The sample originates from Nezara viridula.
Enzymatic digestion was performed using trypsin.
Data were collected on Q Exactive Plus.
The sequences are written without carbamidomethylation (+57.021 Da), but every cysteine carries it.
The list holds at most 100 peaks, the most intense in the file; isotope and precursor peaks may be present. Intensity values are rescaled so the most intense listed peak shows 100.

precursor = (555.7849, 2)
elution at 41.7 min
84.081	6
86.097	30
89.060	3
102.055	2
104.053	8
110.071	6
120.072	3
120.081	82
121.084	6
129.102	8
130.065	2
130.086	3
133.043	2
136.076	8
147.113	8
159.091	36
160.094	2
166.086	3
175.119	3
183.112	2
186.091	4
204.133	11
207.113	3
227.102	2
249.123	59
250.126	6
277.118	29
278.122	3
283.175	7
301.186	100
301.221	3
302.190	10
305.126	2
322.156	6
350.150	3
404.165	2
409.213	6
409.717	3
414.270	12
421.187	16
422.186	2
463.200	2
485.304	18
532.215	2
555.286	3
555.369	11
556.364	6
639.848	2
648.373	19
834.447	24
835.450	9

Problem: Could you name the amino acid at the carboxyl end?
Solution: It is lysine (K).

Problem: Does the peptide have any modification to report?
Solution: No modification to report.

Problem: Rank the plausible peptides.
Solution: FEWYALPGK [firm]

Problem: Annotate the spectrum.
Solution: Imm-K-17 84.081 | Imm-L/I 86.097 | Imm-E 102.055 | Imm-F 120.081 | Imm-F iso1 121.084 | y1-18 129.102 | y1-17 130.086 | Imm-Y 136.076 | y1 147.113 | Imm-W 159.091 | Imm-W iso1 160.094 | y2 204.133 | a2 249.123 | a2 iso1 250.126 | b2 277.118 | b2 iso1 278.122 | y3-18 283.175 | y3 301.186 | y3 iso1 302.190 | internal WY-28 322.156 | internal WY 350.150 | y7-17^2 409.213 | y7-17^2 iso1 409.717 | y4 414.270 | internal WYA 421.187 | internal WYA iso1 422.186 | b3 463.200 | y5 485.304 | y6 648.373 | y7 834.447 | y7 iso1 835.450